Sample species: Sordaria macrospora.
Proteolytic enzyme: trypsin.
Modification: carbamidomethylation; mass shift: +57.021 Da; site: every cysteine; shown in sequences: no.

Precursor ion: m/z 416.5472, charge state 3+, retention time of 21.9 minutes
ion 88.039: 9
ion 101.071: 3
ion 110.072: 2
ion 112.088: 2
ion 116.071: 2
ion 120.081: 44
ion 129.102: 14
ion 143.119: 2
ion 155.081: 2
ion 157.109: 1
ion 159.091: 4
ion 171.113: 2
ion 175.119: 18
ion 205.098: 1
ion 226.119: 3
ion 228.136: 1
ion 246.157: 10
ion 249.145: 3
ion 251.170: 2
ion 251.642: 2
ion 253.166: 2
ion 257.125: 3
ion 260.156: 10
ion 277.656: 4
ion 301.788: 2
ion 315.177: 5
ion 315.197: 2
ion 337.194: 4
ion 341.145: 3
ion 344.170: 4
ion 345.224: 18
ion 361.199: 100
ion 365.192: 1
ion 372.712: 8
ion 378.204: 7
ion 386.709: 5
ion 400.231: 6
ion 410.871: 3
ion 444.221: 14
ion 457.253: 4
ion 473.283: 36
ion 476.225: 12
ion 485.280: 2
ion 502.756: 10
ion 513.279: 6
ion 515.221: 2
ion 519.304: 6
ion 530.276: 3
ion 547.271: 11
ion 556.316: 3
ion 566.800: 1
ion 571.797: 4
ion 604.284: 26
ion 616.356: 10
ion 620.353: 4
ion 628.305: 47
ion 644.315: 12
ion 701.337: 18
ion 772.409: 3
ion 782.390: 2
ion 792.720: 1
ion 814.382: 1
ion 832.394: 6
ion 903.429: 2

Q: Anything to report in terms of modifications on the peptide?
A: None to report.

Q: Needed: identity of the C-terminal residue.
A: The residue is arginine (R).

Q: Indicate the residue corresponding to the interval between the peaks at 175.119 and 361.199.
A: Gap 186.080: tryptophan (W), residue mass 186.079.

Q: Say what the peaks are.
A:
- 175.119: y(1)
- 361.199: y(2)
- 476.225: y(3)
- 604.284: y(5)
- 701.337: y(6)
- 502.756: y(8) 2+
- 566.800: y(9) 2+
- 378.204: y(9) 3+
- 400.231: b(3)
- 772.409: b(7)
- 386.709: b(7) 2+
- 444.221: b(8) 2+
- 157.109: y(1)-H2O
- 344.170: y(2)-NH3
- 226.119: b(2)-H2O
- 530.276: b(4)-NH3
- 88.039: a(1)
- 410.871: precursor-NH3 3+
- 155.081: internal-PG
- 341.145: internal-PGAD
- 112.088: Imm-R-NH3
- 120.081: Imm-F
- 159.091: Imm-W

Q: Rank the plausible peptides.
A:
#1 DKRFPGADWR 99%